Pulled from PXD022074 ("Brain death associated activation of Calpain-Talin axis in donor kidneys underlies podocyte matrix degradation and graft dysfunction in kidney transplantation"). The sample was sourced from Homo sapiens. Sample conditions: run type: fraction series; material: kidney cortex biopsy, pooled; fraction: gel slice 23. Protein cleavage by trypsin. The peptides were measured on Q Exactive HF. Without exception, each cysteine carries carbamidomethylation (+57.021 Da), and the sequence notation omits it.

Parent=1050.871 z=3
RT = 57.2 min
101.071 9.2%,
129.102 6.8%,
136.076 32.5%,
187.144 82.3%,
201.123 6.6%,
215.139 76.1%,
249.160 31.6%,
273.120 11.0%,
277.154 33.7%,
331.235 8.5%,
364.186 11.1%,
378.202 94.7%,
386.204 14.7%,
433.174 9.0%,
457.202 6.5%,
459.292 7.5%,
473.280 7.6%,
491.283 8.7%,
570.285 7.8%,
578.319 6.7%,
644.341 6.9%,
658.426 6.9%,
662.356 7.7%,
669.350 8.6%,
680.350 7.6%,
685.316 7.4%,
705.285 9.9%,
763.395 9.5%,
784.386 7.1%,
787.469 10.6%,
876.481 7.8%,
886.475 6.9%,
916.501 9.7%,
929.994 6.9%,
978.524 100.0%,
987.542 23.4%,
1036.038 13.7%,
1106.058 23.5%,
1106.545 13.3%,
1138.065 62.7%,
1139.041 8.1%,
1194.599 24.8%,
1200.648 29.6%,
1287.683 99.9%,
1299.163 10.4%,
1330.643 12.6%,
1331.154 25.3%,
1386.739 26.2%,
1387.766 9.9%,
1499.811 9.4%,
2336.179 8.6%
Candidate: TIYISGQIGM[Oxidation]DPSSGQLVSGGVAEEAKQALK, firm
Calculated monoisotopic mass: 3149.5914 Da; Explained intensity: 90%; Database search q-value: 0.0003; Protein match: 2-iminobutanoate/2-iminopropanoate deaminase (RIDA, P52758); Protein positions: 30-60; Protein's organism: Homo sapiens; Order not fixed by the main ion series: T1-I2, G6-Q7, G9-M10, S14-L17, G20-V22, A26-K27, A29-K31
Labelled peaks:
331.24,y3
459.29,y4
658.43,y6
787.47,y7
916.50,y8
987.54,y9
1200.65,y12
1287.68,y13
644.34,y13^2+
1386.74,y14
886.48,y18^2+
929.99,y19^2+
978.52,y20^2+
1036.04,y21^2+
1138.07,y23^2+
1194.60,y24^2+
1330.64,y27^2+
215.14,b2
378.20,b3
491.28,b4
578.32,b5
763.40,b7
876.48,b8
129.10,y1-H2O
1106.06,y23-CH4SO^2+
473.28,b4-H2O
187.14,a2
201.12,IS internal
249.16,IY-CO internal
273.12,SGQ internal
277.15,IY internal
364.19,YIS internal
386.20,ISGQ internal
433.17,IGM[Oxidation]D internal
457.20,PSSGQ internal
570.29,PSSGQL internal
101.07,immonium Q
136.08,immonium Y
1331.15,y27^2+ 13C